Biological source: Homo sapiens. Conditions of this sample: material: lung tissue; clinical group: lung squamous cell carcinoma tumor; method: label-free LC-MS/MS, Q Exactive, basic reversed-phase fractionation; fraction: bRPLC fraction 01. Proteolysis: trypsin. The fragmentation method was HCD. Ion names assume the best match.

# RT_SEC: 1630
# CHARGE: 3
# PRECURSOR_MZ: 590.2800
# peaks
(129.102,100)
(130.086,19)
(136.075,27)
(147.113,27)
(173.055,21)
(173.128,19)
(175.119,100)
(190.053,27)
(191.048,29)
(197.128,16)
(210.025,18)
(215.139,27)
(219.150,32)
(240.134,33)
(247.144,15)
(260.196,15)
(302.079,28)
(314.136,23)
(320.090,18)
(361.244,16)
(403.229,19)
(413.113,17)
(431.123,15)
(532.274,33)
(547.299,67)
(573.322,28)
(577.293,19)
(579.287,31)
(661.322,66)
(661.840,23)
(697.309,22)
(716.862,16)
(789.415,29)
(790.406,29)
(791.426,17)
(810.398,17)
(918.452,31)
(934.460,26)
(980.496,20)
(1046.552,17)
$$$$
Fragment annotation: 175.119 (y(1)); 403.229 (y(3)); 532.274 (y(4)); 661.322 (y(5)); 789.415 (y(6)); 918.452 (y(7)); 1046.552 (y(8)); 191.048 (b(1)); 320.090 (b(2)); 579.287 (y(9)-NH3++); 716.862 (y(11)-NH3++); 302.079 (b(2)-H2O); 431.123 (b(3)-NH3)
Putative IDs: {"(carb)-M(ox)EQFQKEKEELDR": "99%"}
Elemental formula: C73H117N21O28S | Calculated mass: 1767.8098 Da | Precursor error: +4.7 ppm | Species: Homo sapiens | Precursor neutral mass: 1767.818 Da | Order not fixed by the main ion series: Q3-Q5, L11-D12